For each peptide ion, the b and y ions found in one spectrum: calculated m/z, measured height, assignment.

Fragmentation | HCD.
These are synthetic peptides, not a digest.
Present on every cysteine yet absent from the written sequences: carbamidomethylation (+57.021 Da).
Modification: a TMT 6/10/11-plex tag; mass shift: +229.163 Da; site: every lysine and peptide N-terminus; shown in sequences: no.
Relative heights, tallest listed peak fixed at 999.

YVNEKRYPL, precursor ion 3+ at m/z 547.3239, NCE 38
mass:229.155, relInt:999, ion:y2+;
mass:392.218, relInt:140, ion:y3+;
mass:393.234, relInt:430, ion:b1+;
mass:453.292, relInt:699, ion:y5++;
mass:492.302, relInt:240, ion:b2+;
mass:517.813, relInt:30, ion:y6++;
mass:546.826, relInt:470, ion:b5++;
mass:548.319, relInt:130, ion:y4+;
mass:574.835, relInt:110, ion:y7++;
mass:606.345, relInt:210, ion:b3+;
mass:624.369, relInt:220, ion:y8++;
mass:624.877, relInt:200, ion:b6++;
mass:706.409, relInt:200, ion:b7++;
mass:735.387, relInt:250, ion:b4+;
mass:1092.645, relInt:20, ion:b5+;
mass:1148.662, relInt:20, ion:y7+

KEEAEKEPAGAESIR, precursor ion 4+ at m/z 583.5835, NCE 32
mass:175.119, relInt:370, ion:y1+;
mass:288.203, relInt:16, ion:y2+;
mass:294.218, relInt:113, ion:b1++;
mass:358.739, relInt:177, ion:b2++;
mass:375.235, relInt:226, ion:y3+;
mass:400.717, relInt:48, ion:y8++;
mass:423.260, relInt:226, ion:b3++;
mass:458.779, relInt:64, ion:b4++;
mass:468.288, relInt:97, ion:b6+++;
mass:511.303, relInt:999, ion:b7+++;
mass:523.300, relInt:129, ion:b5++;
mass:543.654, relInt:81, ion:b8+++;
mass:567.333, relInt:258, ion:b9+++;
mass:575.315, relInt:16, ion:y5+;
mass:586.340, relInt:129, ion:b10+++;
mass:610.019, relInt:193, ion:b11+++;
mass:632.336, relInt:97, ion:y6+;
mass:643.867, relInt:113, ion:y10++;
mass:653.033, relInt:548, ion:b12+++;
mass:682.044, relInt:387, ion:b13+++;
mass:703.373, relInt:32, ion:y7+;
mass:708.388, relInt:32, ion:y11++;
mass:719.738, relInt:193, ion:b14+++;
mass:743.907, relInt:129, ion:y12++;
mass:766.450, relInt:48, ion:b7++;
mass:800.426, relInt:274, ion:y8+;
mass:808.428, relInt:81, ion:y13++;
mass:872.949, relInt:64, ion:y14++;
mass:929.469, relInt:16, ion:y9+;
mass:1022.562, relInt:48, ion:b13++

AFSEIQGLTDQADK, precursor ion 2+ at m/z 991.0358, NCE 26
mass:301.207, relInt:226, ion:b1+;
mass:376.276, relInt:999, ion:y1+;
mass:448.276, relInt:207, ion:b2+;
mass:491.303, relInt:151, ion:y2+;
mass:535.308, relInt:113, ion:b3+;
mass:562.340, relInt:113, ion:y3+;
mass:664.350, relInt:377, ion:b4+;
mass:690.398, relInt:528, ion:y4+;
mass:777.434, relInt:358, ion:b5+;
mass:805.425, relInt:132, ion:y5+;
mass:905.493, relInt:377, ion:b6+;
mass:906.473, relInt:320, ion:y6+;
mass:962.514, relInt:132, ion:b7+;
mass:1019.557, relInt:57, ion:y7+;
mass:1075.599, relInt:189, ion:b8+;
mass:1076.578, relInt:358, ion:y8+;
mass:1176.646, relInt:57, ion:b9+;
mass:1204.637, relInt:151, ion:y9+;
mass:1291.673, relInt:264, ion:b10+;
mass:1317.721, relInt:113, ion:y10+;
mass:1419.732, relInt:38, ion:b11+;
mass:1446.764, relInt:38, ion:y11+;
mass:1490.769, relInt:38, ion:b12+;
mass:1533.796, relInt:75, ion:y12+;
mass:1605.796, relInt:207, ion:b13+;
mass:1680.864, relInt:57, ion:y13+

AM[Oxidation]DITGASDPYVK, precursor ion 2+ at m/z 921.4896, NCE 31
mass:301.207, relInt:50, ion:b1+;
mass:376.276, relInt:300, ion:y1+;
mass:448.243, relInt:10, ion:b2+;
mass:475.344, relInt:80, ion:y2+;
mass:563.270, relInt:110, ion:b3+;
mass:638.407, relInt:10, ion:y3+;
mass:676.354, relInt:70, ion:b4+;
mass:735.460, relInt:999, ion:y4+;
mass:777.401, relInt:30, ion:b5+;
mass:834.423, relInt:30, ion:b6+;
mass:850.487, relInt:70, ion:y5+;
mass:905.460, relInt:50, ion:b7+;
mass:937.519, relInt:50, ion:y6+;
mass:992.492, relInt:20, ion:b8+;
mass:1008.556, relInt:20, ion:y7+;
mass:1065.578, relInt:80, ion:y8+;
mass:1107.519, relInt:400, ion:b9+;
mass:1166.625, relInt:90, ion:y9+;
mass:1279.710, relInt:80, ion:y10+;
mass:1367.635, relInt:20, ion:b11+;
mass:1394.736, relInt:20, ion:y11+;
mass:1466.703, relInt:40, ion:b12+

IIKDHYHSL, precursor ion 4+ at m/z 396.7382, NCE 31
mass:110.071, relInt:949, ion:imm. H;
mass:132.102, relInt:170, ion:y1+;
mass:219.134, relInt:140, ion:y2+;
mass:328.661, relInt:30, ion:y5++;
mass:343.254, relInt:230, ion:b1+;
mass:355.899, relInt:70, ion:b5+++;
mass:356.193, relInt:40, ion:y3+;
mass:407.302, relInt:120, ion:b3++;
mass:410.253, relInt:30, ion:b6+++;
mass:455.940, relInt:90, ion:b7+++;
mass:456.338, relInt:20, ion:b2+;
mass:464.815, relInt:999, ion:b4++;
mass:484.950, relInt:150, ion:b8+++;
mass:519.256, relInt:30, ion:y4+;
mass:533.345, relInt:769, ion:b5++;
mass:614.876, relInt:519, ion:b6++;
mass:621.346, relInt:10, ion:y8++;
mass:656.315, relInt:10, ion:y5+;
mass:771.342, relInt:10, ion:y6+;
mass:928.623, relInt:20, ion:b4+

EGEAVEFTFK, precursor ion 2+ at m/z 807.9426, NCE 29
mass:359.213, relInt:789, ion:b1+;
mass:376.276, relInt:869, ion:y1+;
mass:416.234, relInt:220, ion:b2+;
mass:523.344, relInt:549, ion:y2+;
mass:545.277, relInt:999, ion:b3+;
mass:616.314, relInt:859, ion:b4+;
mass:624.392, relInt:629, ion:y3+;
mass:715.382, relInt:859, ion:b5+;
mass:771.460, relInt:839, ion:y4+;
mass:844.425, relInt:979, ion:b6+;
mass:900.503, relInt:789, ion:y5+;
mass:991.493, relInt:490, ion:b7+;
mass:999.571, relInt:350, ion:y6+;
mass:1070.608, relInt:519, ion:y7+;
mass:1092.541, relInt:340, ion:b8+;
mass:1199.651, relInt:90, ion:y8+;
mass:1239.609, relInt:200, ion:b9+;
mass:1256.672, relInt:480, ion:y9+

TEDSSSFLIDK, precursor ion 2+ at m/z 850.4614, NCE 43
mass:331.218, relInt:250, ion:b1+;
mass:376.276, relInt:999, ion:y1+;
mass:460.260, relInt:200, ion:b2+;
mass:491.303, relInt:220, ion:y2+;
mass:575.287, relInt:559, ion:b3+;
mass:604.387, relInt:120, ion:y3+;
mass:662.319, relInt:110, ion:b4+;
mass:717.471, relInt:70, ion:y4+;
mass:749.352, relInt:130, ion:b5+;
mass:836.383, relInt:240, ion:b6+;
mass:864.539, relInt:30, ion:y5+;
mass:951.571, relInt:20, ion:y6+;
mass:983.452, relInt:180, ion:b7+;
mass:1038.603, relInt:20, ion:y7+;
mass:1096.536, relInt:100, ion:b8+;
mass:1125.635, relInt:30, ion:y8+;
mass:1209.620, relInt:30, ion:b9+;
mass:1324.647, relInt:40, ion:b10+

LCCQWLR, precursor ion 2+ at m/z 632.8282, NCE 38
mass:175.119, relInt:999, ion:y1+;
mass:288.203, relInt:90, ion:y2+;
mass:343.254, relInt:260, ion:b1+;
mass:474.282, relInt:90, ion:y3+;
mass:503.285, relInt:290, ion:b2+;
mass:602.341, relInt:100, ion:y4+;
mass:663.316, relInt:260, ion:b3+;
mass:762.372, relInt:110, ion:y5+;
mass:791.374, relInt:749, ion:b4+;
mass:922.402, relInt:280, ion:y6+;
mass:977.453, relInt:290, ion:b5+;
mass:1090.537, relInt:130, ion:b6+

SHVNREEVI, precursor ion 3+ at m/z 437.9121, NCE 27
mass:132.102, relInt:220, ion:y1+;
mass:227.634, relInt:70, ion:b2++;
mass:231.170, relInt:30, ion:y2+;
mass:277.168, relInt:20, ion:b3++;
mass:317.202, relInt:20, ion:b1+;
mass:334.190, relInt:20, ion:b4++;
mass:412.240, relInt:10, ion:b5++;
mass:454.261, relInt:190, ion:b2+;
mass:476.762, relInt:30, ion:b6++;
mass:541.283, relInt:999, ion:b7++;
mass:590.817, relInt:759, ion:b8++;
mass:645.357, relInt:10, ion:y5+;
mass:759.400, relInt:110, ion:y6+;
mass:858.468, relInt:30, ion:y7+

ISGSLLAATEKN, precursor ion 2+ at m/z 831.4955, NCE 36
mass:343.254, relInt:999, ion:b1+;
mass:430.286, relInt:390, ion:b2+;
mass:487.308, relInt:230, ion:b3+;
mass:490.319, relInt:549, ion:y2+;
mass:574.340, relInt:579, ion:b4+;
mass:619.361, relInt:230, ion:y3+;
mass:687.424, relInt:699, ion:b5+;
mass:720.409, relInt:340, ion:y4+;
mass:765.469, relInt:470, ion:b11++;
mass:791.446, relInt:360, ion:y5+;
mass:800.508, relInt:659, ion:b6+;
mass:862.483, relInt:420, ion:y6+;
mass:871.545, relInt:450, ion:b7+;
mass:942.582, relInt:260, ion:b8+;
mass:975.567, relInt:220, ion:y7+;
mass:1043.630, relInt:110, ion:b9+;
mass:1088.651, relInt:70, ion:y8+;
mass:1172.672, relInt:100, ion:b10+;
mass:1175.683, relInt:40, ion:y9+;
mass:1232.705, relInt:70, ion:y10+;
mass:1319.737, relInt:200, ion:y11+